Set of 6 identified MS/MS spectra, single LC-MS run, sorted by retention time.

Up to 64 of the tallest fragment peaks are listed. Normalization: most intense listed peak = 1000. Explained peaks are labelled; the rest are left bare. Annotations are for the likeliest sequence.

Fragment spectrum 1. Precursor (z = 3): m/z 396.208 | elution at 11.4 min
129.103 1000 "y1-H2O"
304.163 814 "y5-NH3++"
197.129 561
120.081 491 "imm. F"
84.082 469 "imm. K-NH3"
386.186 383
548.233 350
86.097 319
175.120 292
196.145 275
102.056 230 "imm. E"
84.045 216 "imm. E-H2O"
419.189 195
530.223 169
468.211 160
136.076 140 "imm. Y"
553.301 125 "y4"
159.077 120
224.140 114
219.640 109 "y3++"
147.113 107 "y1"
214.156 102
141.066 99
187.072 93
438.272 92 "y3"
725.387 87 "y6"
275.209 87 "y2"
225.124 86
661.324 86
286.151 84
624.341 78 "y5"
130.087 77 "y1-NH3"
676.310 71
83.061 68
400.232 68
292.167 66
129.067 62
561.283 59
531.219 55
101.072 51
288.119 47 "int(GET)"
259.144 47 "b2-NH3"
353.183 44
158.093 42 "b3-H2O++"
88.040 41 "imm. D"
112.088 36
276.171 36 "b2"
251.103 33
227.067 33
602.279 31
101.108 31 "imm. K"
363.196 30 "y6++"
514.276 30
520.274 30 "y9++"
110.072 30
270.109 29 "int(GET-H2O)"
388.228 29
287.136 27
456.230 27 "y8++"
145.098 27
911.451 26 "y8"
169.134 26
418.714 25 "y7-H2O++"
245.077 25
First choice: FKGETADYKK
P(correct): 99%
Not ruled out: -
Stretches of unproven order: G3-E4

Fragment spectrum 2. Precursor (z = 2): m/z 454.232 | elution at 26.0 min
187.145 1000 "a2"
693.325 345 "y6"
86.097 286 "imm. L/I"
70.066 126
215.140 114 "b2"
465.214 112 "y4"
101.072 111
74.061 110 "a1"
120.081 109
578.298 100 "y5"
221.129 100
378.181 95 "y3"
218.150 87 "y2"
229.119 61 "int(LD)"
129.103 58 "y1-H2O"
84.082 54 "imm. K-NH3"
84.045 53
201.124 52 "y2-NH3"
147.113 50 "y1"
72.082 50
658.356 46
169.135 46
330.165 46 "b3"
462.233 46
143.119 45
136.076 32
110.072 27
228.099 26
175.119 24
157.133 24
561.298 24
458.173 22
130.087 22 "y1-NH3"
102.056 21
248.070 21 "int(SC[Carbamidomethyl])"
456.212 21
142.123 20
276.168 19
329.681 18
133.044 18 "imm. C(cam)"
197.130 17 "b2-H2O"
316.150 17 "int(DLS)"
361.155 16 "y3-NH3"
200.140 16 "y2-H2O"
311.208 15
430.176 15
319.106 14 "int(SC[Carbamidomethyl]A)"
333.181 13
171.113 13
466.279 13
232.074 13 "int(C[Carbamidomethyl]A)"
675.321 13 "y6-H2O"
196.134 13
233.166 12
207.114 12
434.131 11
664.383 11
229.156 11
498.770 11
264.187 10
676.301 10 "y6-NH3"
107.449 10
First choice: TLDLSC[Carbamidomethyl]AK
P(correct): 99%
Not ruled out: -
Stretches of unproven order: T1-L2

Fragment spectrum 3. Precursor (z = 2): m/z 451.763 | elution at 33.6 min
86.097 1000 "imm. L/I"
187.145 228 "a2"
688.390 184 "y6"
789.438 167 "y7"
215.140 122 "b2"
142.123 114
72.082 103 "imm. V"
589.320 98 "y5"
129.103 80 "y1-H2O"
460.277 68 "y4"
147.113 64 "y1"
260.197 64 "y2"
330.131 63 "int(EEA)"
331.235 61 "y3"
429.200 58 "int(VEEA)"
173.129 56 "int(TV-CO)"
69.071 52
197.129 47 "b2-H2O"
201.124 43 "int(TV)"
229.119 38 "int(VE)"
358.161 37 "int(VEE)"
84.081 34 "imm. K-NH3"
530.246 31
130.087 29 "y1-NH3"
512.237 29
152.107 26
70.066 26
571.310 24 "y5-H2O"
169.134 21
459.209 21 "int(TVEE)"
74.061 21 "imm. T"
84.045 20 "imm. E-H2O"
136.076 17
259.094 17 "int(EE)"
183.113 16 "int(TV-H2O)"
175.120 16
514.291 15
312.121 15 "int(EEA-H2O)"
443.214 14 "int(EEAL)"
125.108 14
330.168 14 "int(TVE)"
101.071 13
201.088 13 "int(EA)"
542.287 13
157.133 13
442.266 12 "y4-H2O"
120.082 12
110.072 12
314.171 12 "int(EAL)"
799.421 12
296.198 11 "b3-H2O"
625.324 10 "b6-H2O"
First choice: ITVEEALK
P(correct): 99%
Not ruled out: -
Stretches of unproven order: none

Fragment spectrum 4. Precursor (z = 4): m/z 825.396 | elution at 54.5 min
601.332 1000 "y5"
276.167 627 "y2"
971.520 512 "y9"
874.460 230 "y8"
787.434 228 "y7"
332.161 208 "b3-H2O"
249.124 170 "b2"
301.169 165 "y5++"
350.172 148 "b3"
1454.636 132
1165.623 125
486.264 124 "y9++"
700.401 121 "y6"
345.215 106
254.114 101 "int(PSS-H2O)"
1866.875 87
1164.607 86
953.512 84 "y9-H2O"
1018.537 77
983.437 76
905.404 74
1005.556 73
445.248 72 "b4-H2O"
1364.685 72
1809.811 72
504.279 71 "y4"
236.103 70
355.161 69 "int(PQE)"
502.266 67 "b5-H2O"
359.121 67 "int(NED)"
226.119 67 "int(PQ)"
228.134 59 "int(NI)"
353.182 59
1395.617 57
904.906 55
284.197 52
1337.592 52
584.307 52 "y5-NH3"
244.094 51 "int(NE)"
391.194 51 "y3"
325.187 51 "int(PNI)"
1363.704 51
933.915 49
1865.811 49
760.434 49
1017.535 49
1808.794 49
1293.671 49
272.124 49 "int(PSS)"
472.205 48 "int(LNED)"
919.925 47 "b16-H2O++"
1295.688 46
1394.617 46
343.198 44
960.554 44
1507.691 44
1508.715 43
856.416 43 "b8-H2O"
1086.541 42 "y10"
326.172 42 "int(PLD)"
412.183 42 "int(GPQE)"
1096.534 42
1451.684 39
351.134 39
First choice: TFTLGPQEPNIDHC[Carbamidomethyl]FVLNEDPSSVPLDTR
P(correct): 90%
Not ruled out: -
Stretches of unproven order: T1-F2, L4-E19, T28-R29

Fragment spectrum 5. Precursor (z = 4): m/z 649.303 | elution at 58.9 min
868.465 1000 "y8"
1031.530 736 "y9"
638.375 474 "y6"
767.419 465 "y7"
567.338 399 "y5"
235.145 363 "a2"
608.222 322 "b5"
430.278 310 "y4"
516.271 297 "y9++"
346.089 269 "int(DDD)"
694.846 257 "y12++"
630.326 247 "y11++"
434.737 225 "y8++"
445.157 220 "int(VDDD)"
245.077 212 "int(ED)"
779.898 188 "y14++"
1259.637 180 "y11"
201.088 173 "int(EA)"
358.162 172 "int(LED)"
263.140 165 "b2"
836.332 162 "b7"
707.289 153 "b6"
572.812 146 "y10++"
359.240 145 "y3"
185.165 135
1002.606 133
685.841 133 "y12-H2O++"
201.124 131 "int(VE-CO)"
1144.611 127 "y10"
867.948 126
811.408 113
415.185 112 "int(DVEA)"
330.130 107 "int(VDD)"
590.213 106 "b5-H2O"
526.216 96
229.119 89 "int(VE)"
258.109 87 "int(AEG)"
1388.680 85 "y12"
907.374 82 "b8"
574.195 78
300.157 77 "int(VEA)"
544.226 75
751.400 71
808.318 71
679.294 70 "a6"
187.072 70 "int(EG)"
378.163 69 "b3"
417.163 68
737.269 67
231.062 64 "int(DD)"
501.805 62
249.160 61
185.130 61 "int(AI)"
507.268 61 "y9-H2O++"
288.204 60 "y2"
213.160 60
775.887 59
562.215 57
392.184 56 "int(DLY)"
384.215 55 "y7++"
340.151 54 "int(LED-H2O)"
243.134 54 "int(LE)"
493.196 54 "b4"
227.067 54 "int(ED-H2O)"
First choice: YVDDDVEAEGLEDLYTEAHAAIR
P(correct): 99%
Not ruled out: -
Stretches of unproven order: Y1-V2, G10-L11, I22-R23

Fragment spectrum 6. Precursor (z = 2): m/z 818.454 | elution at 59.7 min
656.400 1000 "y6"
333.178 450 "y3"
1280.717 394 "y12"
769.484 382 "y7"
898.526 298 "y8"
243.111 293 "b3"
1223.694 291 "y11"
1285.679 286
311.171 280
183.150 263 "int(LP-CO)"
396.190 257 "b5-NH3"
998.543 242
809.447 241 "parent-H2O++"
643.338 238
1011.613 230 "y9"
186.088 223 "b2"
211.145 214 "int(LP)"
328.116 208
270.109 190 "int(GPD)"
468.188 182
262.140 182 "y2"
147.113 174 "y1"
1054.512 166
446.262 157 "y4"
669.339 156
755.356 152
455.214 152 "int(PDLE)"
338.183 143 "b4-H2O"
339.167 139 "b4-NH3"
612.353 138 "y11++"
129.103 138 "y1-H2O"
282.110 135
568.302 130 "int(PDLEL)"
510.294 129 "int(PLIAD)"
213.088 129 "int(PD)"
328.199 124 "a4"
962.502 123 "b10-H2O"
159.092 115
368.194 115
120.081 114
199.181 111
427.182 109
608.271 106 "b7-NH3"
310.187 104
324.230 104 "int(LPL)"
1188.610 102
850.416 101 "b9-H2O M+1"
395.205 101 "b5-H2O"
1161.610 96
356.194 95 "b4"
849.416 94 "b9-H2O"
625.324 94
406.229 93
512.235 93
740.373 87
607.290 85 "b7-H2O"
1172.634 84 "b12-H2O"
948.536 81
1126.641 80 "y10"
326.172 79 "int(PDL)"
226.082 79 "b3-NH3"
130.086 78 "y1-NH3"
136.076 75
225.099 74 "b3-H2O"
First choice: QGGLGPDLELPLIADK
P(correct): 99%
Not ruled out: -
Stretches of unproven order: Q1-G2, P11-L12

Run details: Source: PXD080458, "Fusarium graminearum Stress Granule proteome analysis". The sample was prepared from Fusarium graminearum. Conditions of this sample: extract: stress granule-enriched fraction. Digestion of the proteins employed trypsin. Data acquired on Q Exactive.